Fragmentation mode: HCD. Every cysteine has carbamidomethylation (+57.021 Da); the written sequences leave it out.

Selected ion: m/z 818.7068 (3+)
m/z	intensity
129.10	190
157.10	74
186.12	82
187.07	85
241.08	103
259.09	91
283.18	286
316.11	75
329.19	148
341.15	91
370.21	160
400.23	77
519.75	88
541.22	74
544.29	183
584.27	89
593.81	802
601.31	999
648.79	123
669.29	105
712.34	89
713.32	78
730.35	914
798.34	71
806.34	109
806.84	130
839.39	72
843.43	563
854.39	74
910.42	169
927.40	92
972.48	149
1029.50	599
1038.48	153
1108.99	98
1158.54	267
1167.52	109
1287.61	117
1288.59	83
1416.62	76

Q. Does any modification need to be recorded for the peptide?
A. No.

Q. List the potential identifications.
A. SPGKPGADEAQEEEGELEGGSAGPR
Assignment confidence: 99%

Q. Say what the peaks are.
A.
  157.10 a2
  186.12 GK internal
  187.07 AD internal
  241.08 EE-H2O internal
  259.09 EE internal
  283.18 PGK internal
  316.11 ADE internal
  329.19 y3
  341.15 PGAD internal
  370.21 b4
  400.23 y4
  519.75 b11^2+
  541.22 PGADEA internal
  544.29 y6
  584.27 b12^2+
  601.31 y7
  648.79 b13^2+
  712.34 y8-H2O
  713.32 b14^2+
  730.35 y8
  806.34 b16^2+
  806.84 b16^2+ 13C
  839.39 b9
  843.43 y9
  910.42 b10
  927.40 b18^2+
  972.48 y10
  1029.50 y11
  1038.48 b11
  1158.54 y12
  1167.52 b12
  1416.62 y14

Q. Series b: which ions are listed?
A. b4, b9, b10, b11, b12, b13, b14, b16 and b18.

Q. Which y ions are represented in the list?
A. y3, y4, y6, y7, y8, y9, y10, y11, y12 and y14.

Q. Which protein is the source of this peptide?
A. EF-hand calcium-binding domain-containing protein 4A (CRACR2B, Q8N4Y2), residues 3 to 27.

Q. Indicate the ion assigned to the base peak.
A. At m/z 601.31: y7, corresponding to the last 7 residues (GGSAGPR), charge 1+.